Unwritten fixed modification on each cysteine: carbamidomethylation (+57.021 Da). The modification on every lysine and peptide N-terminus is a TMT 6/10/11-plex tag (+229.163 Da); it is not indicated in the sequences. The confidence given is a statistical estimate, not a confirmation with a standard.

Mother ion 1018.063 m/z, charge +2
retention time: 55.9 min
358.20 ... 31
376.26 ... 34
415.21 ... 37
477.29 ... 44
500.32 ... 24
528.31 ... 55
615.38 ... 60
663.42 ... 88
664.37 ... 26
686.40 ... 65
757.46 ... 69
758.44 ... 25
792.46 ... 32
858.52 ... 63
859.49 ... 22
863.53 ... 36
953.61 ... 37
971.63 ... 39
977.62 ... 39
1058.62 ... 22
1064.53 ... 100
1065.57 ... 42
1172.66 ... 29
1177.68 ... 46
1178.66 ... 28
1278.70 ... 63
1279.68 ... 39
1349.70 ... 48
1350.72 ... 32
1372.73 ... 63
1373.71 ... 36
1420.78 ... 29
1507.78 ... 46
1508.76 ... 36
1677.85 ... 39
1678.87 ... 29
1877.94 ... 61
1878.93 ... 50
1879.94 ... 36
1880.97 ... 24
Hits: {"QGLSAATLSNAEWTK": "99%"}
Chemical formula: C84[13C]8H149N21[15N]2O28
Intensity explained: 90%
Species: Pelagomonas calceolata
Peak assignments: y7 1064.53, y3 663.42, b6 757.46, b5 686.40, y9 1278.70, b12 1372.73, b7 858.52, b4 615.38, b3 528.31, y10 1349.70, y8 1177.68, y12 1507.78, y2 477.29, y7 M+1 1065.57, y9 M+1 1279.68, y6 977.62, b8 971.63, y14 1677.85, b2 415.21, b8-H2O 953.61, b12 M+1 1373.71, y12 M+1 1508.76, y5 863.53, y1 376.26, y10 M+1 1350.72, y4 792.46, b1 358.20, y14 M+1 1678.87, y11 1420.78, b10 1172.66, y8 M+1 1178.66, y3 M+1 664.37, b6 M+1 758.44, a3 500.32, b9 1058.62, b7 M+1 859.49

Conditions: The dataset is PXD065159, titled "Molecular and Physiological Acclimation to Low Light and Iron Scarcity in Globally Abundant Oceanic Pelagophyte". The sample derives from Pelagomonas calceolata. Experimental condition: strain: CCMP1756; material: cells; medium: Aquil synthetic seawater; mixed conditions: iron replete, deplete and resupply at high and low light, day and night, plus pooled reference; fraction: 3. Digestion protease: trypsin. Acquired on LTQ Orbitrap Velos with CID. The fragment scans are low resolution (about ±0.5 m/z).